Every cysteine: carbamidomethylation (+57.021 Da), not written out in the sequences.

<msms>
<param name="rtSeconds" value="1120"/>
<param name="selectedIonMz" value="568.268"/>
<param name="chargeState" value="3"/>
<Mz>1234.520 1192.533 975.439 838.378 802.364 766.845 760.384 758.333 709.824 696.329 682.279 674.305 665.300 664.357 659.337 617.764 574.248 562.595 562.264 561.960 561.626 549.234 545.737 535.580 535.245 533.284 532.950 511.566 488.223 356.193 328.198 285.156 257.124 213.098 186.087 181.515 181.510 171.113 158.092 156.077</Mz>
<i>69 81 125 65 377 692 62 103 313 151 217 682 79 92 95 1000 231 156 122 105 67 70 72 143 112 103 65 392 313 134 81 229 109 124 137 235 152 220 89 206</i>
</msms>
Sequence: VANALSGDHRPGEGEGH
Probability correct: 99%
Not ruled out: -
Modified residues: none; Molecular formula: C69H107N25O26; Theoretical neutral mass: 1701.7819 Da; Share of listed intensity explained: 84%; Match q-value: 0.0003; Taxon: Chlamydomonas reinhardtii; Neutral mass: 1701.782 Da; Order taken from the database: P11-E15
Peak labels:
156.077,y1+ +H
213.098,y2+ +G
682.279,y7+
838.378,y8+ +R
975.439,y9+ +H
488.223,y9++
545.737,y10++ +D
574.248,y11++ +G
1234.520,y12+ +S
617.764,y12++
674.305,y13++ +L
709.824,y14++ +A
766.845,y15++ +N
511.566,y15+++
802.364,y16++ +A
535.245,y16+++
171.113,b2+ +VA
285.156,b3+ +N
356.193,b4+ +A
665.300,y13-H2O++
758.333,y15-NH3++
328.198,a4+
562.264,precursor-H2O+++
562.595,precursor-NH3+++
158.092,AN-CO internal
186.087,AN internal
257.124,ANA internal
535.580,y16+++ iso1

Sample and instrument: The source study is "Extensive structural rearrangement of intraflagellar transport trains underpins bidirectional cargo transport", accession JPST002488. Sample source (organism): Chlamydomonas reinhardtii. Sample details: strain: CC-4422 (dhc1b-3, mt+); genotype: dhc1b-3 temperature-sensitive dynein-2 heavy chain mutant; material: cilia; treatment: 34 °C for 10 hours, in situ DSSO cross-linking; medium: Tris-acetate-phosphate (TAP); extract: DSSO cross-linked peptides, size exclusion chromatography fraction; fraction: SEC B12. Enzyme: trypsin. The mass spectrometer used for acquisition was Orbitrap Eclipse.